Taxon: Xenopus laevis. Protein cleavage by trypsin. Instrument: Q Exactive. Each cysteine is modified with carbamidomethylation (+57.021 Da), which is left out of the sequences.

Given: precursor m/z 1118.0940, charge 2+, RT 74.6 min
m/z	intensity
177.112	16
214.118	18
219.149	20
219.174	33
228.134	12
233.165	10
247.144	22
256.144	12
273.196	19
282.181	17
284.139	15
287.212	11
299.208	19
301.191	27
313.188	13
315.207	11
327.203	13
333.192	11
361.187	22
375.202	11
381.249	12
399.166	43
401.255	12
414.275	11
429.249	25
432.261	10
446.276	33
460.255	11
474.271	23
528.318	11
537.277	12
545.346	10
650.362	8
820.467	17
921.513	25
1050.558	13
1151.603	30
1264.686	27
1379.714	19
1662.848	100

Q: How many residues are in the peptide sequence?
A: Peptide length = 20 residues.

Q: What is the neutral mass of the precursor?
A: The neutral mass is 2234.173 Da, from (m/z − 1.00728) × 2.

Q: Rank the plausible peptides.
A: VFLGGVPWDITETGLINTFR 99%

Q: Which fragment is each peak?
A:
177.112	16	unknown
214.118	18	GGV internal
219.149	20	a2
219.174	33	unknown
228.134	12	IN internal
233.165	10	unknown
247.144	22	b2
256.144	12	PW-CO internal
273.196	19	unknown
282.181	17	unknown
284.139	15	PW internal
287.212	11	unknown
299.208	19	unknown
301.191	27	unknown
313.188	13	unknown
315.207	11	unknown
327.203	13	LGGV internal
333.192	11	unknown
361.187	22	unknown
375.202	11	FLGG internal
381.249	12	unknown
399.166	43	PWD internal
401.255	12	unknown
414.275	11	unknown
429.249	25	unknown
432.261	10	unknown
446.276	33	a5
460.255	11	unknown
474.271	23	b5
528.318	11	unknown
537.277	12	y4
545.346	10	unknown
650.362	8	y5
820.467	17	y7
921.513	25	y8
1050.558	13	y9
1151.603	30	y10
1264.686	27	y11
1379.714	19	y12
1662.848	100	y14